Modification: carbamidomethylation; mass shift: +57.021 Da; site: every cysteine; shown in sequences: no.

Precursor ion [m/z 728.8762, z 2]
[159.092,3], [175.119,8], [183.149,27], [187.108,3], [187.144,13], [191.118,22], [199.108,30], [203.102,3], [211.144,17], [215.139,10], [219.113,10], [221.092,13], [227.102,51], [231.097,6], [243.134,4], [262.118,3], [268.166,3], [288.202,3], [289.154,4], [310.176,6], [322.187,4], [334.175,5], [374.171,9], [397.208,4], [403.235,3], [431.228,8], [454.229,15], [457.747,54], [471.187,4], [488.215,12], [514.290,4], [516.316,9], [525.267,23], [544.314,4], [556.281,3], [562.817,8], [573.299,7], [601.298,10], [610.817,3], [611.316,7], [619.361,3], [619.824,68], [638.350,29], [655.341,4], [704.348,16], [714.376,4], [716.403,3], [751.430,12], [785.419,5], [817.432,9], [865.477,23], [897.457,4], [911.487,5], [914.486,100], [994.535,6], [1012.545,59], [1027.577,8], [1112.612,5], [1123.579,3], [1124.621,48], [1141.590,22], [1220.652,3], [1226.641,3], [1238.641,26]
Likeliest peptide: FAPEFNIIAGSYK
Conf.: confident, 99%
Also possible: none close
Modifications: none
Chemical formula: C70H101N15O19
Precursor error: -1.4 ppm
Cleavages seen: 11 of 12
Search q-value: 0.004
Protein match: Porin (aq_1862, O67714)
Protein positions: 109-121
Species: Aquifex aeolicus
Specificity: one end was not made by the enzyme
Order not shown by the fragments: Y12-K13
Assignments:
191.118 a(2)
199.108 int PE-CO
219.113 b(2)
227.102 int PE
262.118 int FN
310.176 y(2)
374.171 int PEF
397.208 y(3)
454.229 y(4)
488.215 int PEFN
525.267 y(5)
601.298 int PEFNI
610.817 y(11)-H2O++
611.316 y(11)-NH3++
619.824 y(11)++
638.350 y(6)
655.341 y(12)++
751.430 y(7)
865.477 y(8)
994.535 y(9)-H2O
1012.545 y(9)
1123.579 y(10)-H2O
1141.590 y(10)
1238.641 y(11)

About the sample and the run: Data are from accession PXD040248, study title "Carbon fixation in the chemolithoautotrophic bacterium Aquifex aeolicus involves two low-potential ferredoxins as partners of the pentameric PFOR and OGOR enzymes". Species sampled: Aquifex aeolicus. Sample conditions: strain: VF5; material: cells; medium: SME mineral medium with H2/CO2 and thiosulfate; time: late exponential phase; extract: soluble fraction. Protease: trypsin. Tandem mass spectra were obtained on Q Exactive by means of HCD fragmentation.